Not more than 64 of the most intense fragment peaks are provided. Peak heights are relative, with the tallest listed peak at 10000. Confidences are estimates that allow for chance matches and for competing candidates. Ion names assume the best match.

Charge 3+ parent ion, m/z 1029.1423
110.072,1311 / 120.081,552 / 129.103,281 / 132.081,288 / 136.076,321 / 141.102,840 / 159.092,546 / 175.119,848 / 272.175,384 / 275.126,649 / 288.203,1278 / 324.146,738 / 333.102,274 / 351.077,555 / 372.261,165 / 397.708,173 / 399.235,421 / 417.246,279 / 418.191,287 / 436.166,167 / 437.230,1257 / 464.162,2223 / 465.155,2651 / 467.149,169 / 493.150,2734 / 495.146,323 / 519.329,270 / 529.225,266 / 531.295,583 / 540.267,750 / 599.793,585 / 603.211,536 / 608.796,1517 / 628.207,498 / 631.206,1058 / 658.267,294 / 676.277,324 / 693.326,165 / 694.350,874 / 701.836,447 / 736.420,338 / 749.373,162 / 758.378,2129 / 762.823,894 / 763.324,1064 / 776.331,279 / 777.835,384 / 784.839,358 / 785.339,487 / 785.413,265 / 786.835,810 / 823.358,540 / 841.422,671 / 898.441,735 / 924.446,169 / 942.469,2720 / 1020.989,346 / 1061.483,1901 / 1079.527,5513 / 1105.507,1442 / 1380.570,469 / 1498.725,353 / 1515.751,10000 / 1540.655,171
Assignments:
ion	m/z
y1 +R	175.119
y2 +L	288.203
y3 +E	417.246
y5 +YN	694.350
y6 +F	841.422
y7 +T	942.469
y8 +H	1079.527
y8++	540.267
y9++ +H	608.796
y10++ +W	701.836
y11 +I	1515.751
y11++	758.378
y3-H2O	399.235
y9-H2O++	599.793
y10-NH3++	693.326
y11-NH3	1498.725
y11-H2O++	749.373
internal-HH	275.126
internal-WH	324.146
internal-IWH	437.230
imm H	110.072
imm F	120.081
imm Y	136.076
imm W	159.092
Proposed peptide: EHGIITN(deam)WDDMEKIWHHTFYNELR, 75%; else EHGIITNWDDMEKIWHHTFYNELR as its M+1 isotope, 15%
The extra dalton could be deamidation or an isotope peak.
Precursor neutral mass: 3084.405 Da

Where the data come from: Organism of origin: Homo sapiens. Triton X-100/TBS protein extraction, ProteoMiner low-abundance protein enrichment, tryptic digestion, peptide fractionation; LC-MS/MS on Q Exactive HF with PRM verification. Sample details: material: kidney tissue; method: LC-MS/MS, Q Exactive HF. Fragmentation technique: HCD.